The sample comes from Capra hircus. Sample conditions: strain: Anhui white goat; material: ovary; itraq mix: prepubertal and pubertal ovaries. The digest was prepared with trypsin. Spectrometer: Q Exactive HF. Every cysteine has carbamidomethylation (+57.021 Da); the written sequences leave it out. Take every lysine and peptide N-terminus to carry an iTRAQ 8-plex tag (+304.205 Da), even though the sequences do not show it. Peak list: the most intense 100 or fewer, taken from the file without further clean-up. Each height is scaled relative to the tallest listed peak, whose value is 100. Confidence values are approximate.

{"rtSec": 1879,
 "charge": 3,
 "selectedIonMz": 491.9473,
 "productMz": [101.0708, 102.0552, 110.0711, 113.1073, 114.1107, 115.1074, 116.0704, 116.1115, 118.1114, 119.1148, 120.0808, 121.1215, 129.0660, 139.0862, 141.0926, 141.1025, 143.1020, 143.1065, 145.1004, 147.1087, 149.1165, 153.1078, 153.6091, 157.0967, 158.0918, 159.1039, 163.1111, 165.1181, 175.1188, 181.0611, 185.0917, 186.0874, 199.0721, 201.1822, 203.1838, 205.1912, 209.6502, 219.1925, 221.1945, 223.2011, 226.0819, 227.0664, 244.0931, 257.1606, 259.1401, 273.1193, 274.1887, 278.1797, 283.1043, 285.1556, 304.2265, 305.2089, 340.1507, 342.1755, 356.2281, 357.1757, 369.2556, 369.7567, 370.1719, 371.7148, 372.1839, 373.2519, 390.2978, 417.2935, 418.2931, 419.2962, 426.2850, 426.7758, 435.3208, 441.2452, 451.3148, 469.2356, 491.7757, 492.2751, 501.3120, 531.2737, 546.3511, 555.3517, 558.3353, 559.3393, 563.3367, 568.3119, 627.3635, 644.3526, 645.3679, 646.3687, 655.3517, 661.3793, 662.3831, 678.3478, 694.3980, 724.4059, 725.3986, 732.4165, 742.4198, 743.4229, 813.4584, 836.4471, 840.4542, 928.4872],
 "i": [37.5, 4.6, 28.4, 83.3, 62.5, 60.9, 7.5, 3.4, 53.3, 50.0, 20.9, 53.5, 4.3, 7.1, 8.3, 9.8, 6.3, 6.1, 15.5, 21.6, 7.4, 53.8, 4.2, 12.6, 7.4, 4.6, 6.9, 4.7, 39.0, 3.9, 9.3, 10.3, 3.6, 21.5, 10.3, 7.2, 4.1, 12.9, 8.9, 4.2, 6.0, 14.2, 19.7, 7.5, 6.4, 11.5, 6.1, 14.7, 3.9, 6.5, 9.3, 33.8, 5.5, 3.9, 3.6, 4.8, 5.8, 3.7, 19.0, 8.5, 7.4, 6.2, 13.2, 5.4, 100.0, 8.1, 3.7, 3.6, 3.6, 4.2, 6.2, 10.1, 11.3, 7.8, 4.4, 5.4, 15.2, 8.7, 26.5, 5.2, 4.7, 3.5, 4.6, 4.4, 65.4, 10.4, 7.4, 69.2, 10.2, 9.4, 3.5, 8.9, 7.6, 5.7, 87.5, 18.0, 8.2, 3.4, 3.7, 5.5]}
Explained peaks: 175.1188 y1, 274.1887 y2, 373.2519 y3, 501.3120 y4, 558.3353 y5, 645.3679 y6, 742.4198 y7, 371.7148 y7 2+, 813.4584 y8, 928.4872 y9, 418.2931 b1, 546.3511 b2, 661.3793 b3, 732.4165 b4, 158.0918 y1-NH3, 257.1606 y2-NH3, 356.2281 y3-NH3, 627.3635 y6-H2O, 724.4059 y7-H2O, 725.3986 y7-NH3, 644.3526 b3-NH3, 390.2978 a1, 157.0967 internal-PS-CO, 185.0917 internal-PS, 186.0874 internal-GQ, 244.0931 internal-QD, 273.1193 internal-SGQ, 285.1556 internal-GQV, 370.1719 internal-PSGQ, 568.3119 internal-PSGQVV, 101.0708 imm(Q), 113.1073 tag reporter, 114.1107 tag reporter, 115.1074 tag reporter, 116.1115 tag reporter, 118.1114 tag reporter, 119.1148 tag reporter, 121.1215 tag reporter, 419.2962 b1 iso1, 559.3393 y5 iso1, 646.3687 y6 iso1, 662.3831 b3 iso1, 743.4229 y7 iso1
Proposed peptides:
* LQDAPSGQVVR, near certain, 99%
Mods: only the fixed ones | Elemental formula: C56[13C]7H108N19[15N]O20 | Precursor error: -3.6 ppm | Bonds covered: 10 of 10 | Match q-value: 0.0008 | Protein match: Uncharacterized protein (LOC102189753, A0A452FKE5) | Location: 43-53 | Precursor neutral mass: 1472.820 Da | Order not shown by the fragments: none